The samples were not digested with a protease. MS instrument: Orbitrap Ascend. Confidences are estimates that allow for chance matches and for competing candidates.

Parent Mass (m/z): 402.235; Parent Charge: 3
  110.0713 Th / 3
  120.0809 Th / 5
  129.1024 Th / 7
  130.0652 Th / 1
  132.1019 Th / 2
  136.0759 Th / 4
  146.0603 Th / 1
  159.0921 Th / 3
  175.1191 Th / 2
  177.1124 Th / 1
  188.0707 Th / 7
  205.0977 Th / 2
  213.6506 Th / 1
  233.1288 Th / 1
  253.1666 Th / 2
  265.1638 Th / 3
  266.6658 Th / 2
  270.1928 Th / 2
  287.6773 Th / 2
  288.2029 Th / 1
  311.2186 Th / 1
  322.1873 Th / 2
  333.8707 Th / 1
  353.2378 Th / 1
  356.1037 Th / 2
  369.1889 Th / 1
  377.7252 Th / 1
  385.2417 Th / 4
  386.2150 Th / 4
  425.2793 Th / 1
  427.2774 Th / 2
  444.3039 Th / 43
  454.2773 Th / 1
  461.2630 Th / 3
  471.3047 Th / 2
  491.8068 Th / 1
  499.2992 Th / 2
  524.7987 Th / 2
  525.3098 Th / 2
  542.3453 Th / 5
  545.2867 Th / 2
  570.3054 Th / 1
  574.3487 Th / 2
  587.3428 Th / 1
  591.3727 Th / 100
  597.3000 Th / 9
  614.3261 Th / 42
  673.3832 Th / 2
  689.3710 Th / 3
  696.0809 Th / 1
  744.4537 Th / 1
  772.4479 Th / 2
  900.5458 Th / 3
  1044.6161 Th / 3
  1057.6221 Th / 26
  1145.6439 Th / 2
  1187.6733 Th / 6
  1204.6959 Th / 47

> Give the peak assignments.
120.0809 imm. F, 270.1928 int LR, 287.6773 y4-NH3^2, 322.1873 y2, 369.1889 b3-NH3, 386.2150 b3, 461.2630 y3-NH3, 471.3047 a4, 499.2992 b4, 524.7987 y8^2, 574.3487 y4-NH3, 591.3727 y4, 597.3000 b5-NH3, 614.3261 b5, 689.3710 y5-NH3, 1204.6959 prec

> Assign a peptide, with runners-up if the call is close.
RTQLDLRRF
Probability: 99%

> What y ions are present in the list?
y2, y4 and y8.

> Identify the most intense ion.
It is y4 at m/z 591.3727: the last 4 residues (LRRF), charge 1+.